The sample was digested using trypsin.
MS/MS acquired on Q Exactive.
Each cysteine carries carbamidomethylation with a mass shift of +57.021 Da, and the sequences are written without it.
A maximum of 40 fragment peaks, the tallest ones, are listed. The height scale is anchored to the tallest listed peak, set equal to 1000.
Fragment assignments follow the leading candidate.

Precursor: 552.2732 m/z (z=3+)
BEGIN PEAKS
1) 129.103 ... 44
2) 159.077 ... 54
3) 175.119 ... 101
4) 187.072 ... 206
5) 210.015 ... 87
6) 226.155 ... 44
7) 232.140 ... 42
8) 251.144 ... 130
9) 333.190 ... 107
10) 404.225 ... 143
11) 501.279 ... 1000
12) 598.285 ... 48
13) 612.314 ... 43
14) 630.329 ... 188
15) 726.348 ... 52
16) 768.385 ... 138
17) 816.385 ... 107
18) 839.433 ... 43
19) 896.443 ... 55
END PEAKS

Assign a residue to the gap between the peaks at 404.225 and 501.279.
Difference 97.054, in line with proline (P) (residue mass 97.053).

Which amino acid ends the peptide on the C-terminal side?
It is arginine (R).

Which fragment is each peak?
501.279  y5
187.072  GE internal
630.329  y6
404.225  y4
768.385  b8
251.144  y5^2
816.385  y8
333.190  y3
175.119  y1
896.443  b10
159.077  TG internal
598.285  PKDEAG internal
226.155  PK internal
612.314  y6-H2O
839.433  b9
232.140  y2

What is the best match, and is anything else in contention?
IGPKDEAGAGEEPATGR (prob. 0.99)